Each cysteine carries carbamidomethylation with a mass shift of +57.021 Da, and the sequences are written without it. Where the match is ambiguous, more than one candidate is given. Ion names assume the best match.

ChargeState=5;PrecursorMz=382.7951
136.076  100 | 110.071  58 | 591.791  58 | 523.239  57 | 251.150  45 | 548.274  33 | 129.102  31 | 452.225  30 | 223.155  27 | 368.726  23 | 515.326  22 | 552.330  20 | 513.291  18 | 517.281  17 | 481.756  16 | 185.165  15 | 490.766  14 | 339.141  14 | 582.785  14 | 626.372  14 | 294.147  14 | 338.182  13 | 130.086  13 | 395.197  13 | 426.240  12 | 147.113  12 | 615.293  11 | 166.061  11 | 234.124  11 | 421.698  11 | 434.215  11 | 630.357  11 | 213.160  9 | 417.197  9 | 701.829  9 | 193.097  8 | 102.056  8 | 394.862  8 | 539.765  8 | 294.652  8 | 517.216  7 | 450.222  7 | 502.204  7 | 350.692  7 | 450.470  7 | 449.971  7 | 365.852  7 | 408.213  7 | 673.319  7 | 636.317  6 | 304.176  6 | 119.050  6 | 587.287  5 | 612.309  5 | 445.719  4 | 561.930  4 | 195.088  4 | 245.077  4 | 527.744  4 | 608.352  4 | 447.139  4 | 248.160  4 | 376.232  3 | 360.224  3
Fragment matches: 147.11 y1, 248.16 y2, 608.35 y5, 368.73 y6²⁺, 426.24 y7²⁺, 490.77 y8²⁺, 548.27 y9²⁺, 365.85 y9³⁺, 591.79 y10²⁺, 394.86 y10³⁺, 673.32 y11²⁺, 701.83 y12²⁺, 561.93 y15³⁺, 129.10 y1-H2O, 130.09 y1-NH3, 481.76 y8-H2O²⁺, 539.77 y9-NH3²⁺, 582.79 y10-H2O²⁺, 195.09 int HG, 223.16 int IH-CO, 245.08 int DE, 251.15 int IH, 339.14 int HGSG, 102.06 imm. E, 110.07 imm. H, 136.08 imm. Y
Possible peptides:
* IIHGSGYSDEDKRGFTK - fairly high
Mods: none
Formula: C83H128N24O28
Error: +3.2 ppm
Protein: Guanine nucleotide-binding protein G(q) subunit alpha (GNAQ, P50148)
Position in protein: 61-77
Species: Homo sapiens
Order not fixed by the main ion series: H3-S5, R13-F15

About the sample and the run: The biological material was derived from Homo sapiens. Recorded for this sample: extract: whole proteome; method: triplex SILAC (light/medium/heavy), basic reversed-phase fractionation, Q Exactive; silac mix: light DMSO, medium lenalidomide 1 uM, heavy lenalidomide 10 uM; fraction: 01. Proteins were cut into peptides with trypsin. The experiment used HCD for fragmentation.